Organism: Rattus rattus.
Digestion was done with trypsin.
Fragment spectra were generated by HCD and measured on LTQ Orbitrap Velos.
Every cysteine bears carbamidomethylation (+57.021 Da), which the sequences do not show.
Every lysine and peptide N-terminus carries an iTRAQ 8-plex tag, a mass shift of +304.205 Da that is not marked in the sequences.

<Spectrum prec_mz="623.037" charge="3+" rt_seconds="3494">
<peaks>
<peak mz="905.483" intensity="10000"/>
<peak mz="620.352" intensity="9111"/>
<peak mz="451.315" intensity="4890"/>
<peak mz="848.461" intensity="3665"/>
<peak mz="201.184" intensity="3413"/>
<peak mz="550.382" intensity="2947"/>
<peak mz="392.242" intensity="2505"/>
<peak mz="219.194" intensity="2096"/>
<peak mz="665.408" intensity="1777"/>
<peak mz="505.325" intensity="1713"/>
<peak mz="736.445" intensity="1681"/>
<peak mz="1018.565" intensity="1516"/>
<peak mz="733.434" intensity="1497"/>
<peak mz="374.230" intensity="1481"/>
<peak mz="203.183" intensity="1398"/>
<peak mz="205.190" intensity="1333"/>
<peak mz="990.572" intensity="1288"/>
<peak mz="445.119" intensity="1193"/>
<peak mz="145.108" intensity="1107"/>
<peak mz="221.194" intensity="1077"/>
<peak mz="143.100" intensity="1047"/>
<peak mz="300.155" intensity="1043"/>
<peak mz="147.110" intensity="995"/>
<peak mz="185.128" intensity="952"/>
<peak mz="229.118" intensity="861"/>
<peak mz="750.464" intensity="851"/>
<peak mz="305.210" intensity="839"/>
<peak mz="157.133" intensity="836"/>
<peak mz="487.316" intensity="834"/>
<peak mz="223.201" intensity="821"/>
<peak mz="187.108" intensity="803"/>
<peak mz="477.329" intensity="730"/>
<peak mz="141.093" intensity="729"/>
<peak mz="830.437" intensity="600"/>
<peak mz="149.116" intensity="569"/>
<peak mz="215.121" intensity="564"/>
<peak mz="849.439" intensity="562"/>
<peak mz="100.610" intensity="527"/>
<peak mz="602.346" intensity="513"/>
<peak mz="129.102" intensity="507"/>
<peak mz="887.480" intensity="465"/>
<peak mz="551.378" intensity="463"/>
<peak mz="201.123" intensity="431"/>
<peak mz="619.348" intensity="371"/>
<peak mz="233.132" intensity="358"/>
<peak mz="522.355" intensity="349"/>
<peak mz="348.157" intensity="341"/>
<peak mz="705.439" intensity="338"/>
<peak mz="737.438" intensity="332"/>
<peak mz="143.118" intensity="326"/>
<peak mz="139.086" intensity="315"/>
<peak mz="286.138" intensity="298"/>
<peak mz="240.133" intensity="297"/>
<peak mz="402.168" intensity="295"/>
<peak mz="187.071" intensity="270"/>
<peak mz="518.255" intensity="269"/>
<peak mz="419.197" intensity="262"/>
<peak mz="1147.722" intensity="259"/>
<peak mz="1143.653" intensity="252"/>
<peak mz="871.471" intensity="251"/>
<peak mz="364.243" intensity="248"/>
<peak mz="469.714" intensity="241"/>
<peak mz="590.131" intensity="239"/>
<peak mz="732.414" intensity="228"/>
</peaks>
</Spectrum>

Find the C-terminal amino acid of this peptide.
Lysine (K)

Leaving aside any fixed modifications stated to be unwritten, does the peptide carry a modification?
No, none.

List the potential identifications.
1) SLDLDGIIADVK | high

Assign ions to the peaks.
157.133  int. IA-CO
185.128  int. IA
187.071  int. AD
201.123  int. LD-CO
229.118  int. LD
286.138  int. LDG
300.155  int. IAD
305.210  whole tag
364.243  a1
392.242  b1
451.315  y1
477.329  a2
487.316  b2-H2O
505.325  b2
550.382  y2
551.378  y2 isotope
602.346  b3-H2O
620.352  b3
665.408  y3
705.439  a4
733.434  b4
736.445  y4
737.438  y4 isotope
848.461  b5
887.480  b6-H2O
905.483  b6
990.572  a7
1018.565  b7

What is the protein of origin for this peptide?
Keratin, type II cytoskeletal 7 (Krt7, Q6IG12, Rattus norvegicus), residues 248 to 259.

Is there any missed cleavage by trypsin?
None were missed.

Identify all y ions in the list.
y1, y2, y3 and y4.

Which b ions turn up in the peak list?
b1, b2, b3, b4, b5, b6 and b7.